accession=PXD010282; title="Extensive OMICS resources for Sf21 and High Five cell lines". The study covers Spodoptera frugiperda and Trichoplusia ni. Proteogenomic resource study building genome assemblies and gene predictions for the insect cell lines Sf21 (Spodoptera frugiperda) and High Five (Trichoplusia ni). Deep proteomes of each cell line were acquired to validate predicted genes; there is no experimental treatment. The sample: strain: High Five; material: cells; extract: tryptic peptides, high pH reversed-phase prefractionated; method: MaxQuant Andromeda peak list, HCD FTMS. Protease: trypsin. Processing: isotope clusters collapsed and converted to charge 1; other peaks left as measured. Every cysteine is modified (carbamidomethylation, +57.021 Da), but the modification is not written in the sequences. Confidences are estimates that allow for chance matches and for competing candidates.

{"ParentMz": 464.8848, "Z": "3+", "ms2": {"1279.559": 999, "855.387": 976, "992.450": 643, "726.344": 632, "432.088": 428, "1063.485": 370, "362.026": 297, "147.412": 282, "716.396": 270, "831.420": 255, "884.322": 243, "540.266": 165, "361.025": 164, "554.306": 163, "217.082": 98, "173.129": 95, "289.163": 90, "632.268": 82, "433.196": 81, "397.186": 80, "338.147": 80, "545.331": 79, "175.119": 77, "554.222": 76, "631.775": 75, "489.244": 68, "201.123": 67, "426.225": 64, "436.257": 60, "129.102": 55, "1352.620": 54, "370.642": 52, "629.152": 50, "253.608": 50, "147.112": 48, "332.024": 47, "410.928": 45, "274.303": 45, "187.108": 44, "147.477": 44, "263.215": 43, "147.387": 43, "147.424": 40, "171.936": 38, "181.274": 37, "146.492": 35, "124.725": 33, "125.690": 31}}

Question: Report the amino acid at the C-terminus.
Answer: Residue: arginine (R).

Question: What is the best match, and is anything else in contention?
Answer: LSEAHEWNHNR (prob. 0.99)

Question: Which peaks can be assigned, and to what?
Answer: 173.129 (a2), 175.119 (y1), 201.123 (b2), 217.082 (int. SE), 289.163 (y2), 338.147 (int. EAH), 426.225 (y3), 540.266 (y4), 631.775 (y10-NH3 2+), 726.344 (y5), 855.387 (y6), 992.450 (y7), 1063.485 (y8), 1279.559 (y10)

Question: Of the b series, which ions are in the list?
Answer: b2.

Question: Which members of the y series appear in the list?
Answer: y1, y2, y3, y4, y5, y6, y7, y8 and y10.